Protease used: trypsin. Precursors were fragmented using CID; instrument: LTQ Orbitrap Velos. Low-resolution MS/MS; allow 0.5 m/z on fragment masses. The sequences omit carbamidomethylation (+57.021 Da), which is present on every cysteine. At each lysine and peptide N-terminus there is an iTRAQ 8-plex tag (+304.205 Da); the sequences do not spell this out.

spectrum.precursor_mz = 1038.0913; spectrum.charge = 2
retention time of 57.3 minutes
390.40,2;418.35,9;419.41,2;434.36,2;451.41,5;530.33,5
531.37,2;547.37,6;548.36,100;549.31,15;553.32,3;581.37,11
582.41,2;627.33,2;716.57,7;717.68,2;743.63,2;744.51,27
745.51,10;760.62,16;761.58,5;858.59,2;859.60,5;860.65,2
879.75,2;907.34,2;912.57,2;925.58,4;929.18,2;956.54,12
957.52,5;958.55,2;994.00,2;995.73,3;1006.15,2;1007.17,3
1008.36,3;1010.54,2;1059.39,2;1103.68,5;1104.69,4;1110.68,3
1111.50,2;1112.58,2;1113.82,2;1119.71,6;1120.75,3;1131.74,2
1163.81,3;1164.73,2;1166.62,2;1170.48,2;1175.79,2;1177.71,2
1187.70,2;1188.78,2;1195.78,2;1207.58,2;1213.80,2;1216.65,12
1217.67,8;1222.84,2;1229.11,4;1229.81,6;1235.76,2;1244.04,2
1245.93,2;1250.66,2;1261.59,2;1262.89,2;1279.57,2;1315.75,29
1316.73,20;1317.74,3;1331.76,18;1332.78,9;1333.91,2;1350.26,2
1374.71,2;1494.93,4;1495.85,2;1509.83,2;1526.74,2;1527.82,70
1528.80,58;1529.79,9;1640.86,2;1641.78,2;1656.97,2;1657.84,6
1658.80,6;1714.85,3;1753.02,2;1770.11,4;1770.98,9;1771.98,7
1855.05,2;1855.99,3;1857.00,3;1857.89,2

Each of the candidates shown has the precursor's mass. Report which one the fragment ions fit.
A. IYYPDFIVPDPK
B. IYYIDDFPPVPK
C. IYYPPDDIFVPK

Best fit: A
Per candidate, the matched b and y ions number 16 for A, 10 for B and 10 for C.

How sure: strong, 90%
Annotated peaks: 390.40: a1 | 418.35: b1 | 419.41: b1 isotope | 451.41: y1 | 530.33: y2-H2O | 548.36: y2 | 549.31: y2 isotope | 553.32: a2 | 581.37: b2 | 582.41: b2 isotope | 716.57: a3 | 744.51: b3 | 745.51: b3 isotope | 760.62: y4 | 761.58: y4 isotope | 859.60: y5 | 860.65: y5 isotope | 956.54: b5 | 957.52: b5 isotope | 1103.68: b6 | 1104.69: b6 isotope | 1119.71: y7 | 1120.75: y7 isotope | 1216.65: b7 | 1315.75: b8 | 1316.73: b8 isotope | 1331.76: y9 | 1332.78: y9 isotope | 1494.93: y10 | 1495.85: y10 isotope | 1509.83: b10-H2O | 1527.82: b10 | 1528.80: b10 isotope | 1640.86: y11-NH3 | 1641.78: y11-NH3 isotope | 1657.84: y11 | 1658.80: y11 isotope